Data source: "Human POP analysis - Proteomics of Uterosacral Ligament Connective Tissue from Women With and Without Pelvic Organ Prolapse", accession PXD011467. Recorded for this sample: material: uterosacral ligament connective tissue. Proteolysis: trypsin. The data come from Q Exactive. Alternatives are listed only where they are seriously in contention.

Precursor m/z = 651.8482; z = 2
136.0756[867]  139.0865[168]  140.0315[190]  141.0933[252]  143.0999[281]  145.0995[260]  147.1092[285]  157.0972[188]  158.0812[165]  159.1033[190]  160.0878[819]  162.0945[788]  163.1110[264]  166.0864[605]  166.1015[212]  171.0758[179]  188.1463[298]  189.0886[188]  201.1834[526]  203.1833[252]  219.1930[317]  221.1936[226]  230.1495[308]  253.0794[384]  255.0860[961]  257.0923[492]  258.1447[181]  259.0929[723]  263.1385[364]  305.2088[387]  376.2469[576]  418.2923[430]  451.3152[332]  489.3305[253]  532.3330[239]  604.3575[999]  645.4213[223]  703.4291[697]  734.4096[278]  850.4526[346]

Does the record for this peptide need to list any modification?
Yes. Present: an iTRAQ 8-plex tag on the N-terminus and oxidation on M5.

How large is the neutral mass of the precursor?
From (m/z − 1.00728) × 2 we get 1301.682 Da.

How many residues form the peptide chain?
9 residues.

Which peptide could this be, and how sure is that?
[iTRAQ8plex]-ALDVM[Oxidation]VSTF
Probability: 99%

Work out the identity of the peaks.
y1: 166.09
b1: 376.25
b2: 489.33
b3: 604.36
b4: 703.43
b5: 850.45
cleaved tag: 305.21